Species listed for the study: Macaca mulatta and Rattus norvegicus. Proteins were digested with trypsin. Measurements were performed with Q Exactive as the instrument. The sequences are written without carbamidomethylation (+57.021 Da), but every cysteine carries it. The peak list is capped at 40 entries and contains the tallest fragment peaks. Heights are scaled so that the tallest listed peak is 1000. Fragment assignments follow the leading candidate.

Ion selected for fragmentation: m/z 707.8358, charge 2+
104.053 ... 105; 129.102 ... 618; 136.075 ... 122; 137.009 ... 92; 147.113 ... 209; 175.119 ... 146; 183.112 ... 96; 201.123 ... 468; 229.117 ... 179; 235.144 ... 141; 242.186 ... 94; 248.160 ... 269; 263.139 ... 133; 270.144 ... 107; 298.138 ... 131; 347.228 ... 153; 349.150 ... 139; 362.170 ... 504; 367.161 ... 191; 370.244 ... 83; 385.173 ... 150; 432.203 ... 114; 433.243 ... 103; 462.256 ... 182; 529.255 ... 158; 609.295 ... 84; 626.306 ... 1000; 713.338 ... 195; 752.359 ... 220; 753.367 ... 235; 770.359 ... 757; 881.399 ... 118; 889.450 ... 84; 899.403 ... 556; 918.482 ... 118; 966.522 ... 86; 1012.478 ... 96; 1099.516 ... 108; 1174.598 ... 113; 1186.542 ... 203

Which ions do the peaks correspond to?
175.119 -> y(1) | 432.203 -> y(3) | 529.255 -> y(4) | 626.306 -> y(5) | 713.338 -> y(6) | 770.359 -> y(7) | 899.403 -> y(8) | 1012.478 -> y(9) | 1099.516 -> y(10) | 1186.542 -> y(11) | 229.117 -> b(2) | 881.399 -> y(8)-18 | 298.138 -> b(3)-18 | 385.173 -> b(4)-18 | 201.123 -> a(2)

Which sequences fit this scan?
EVSSLEGSPPPCR
Certainty: 0.99
Runners-up: none close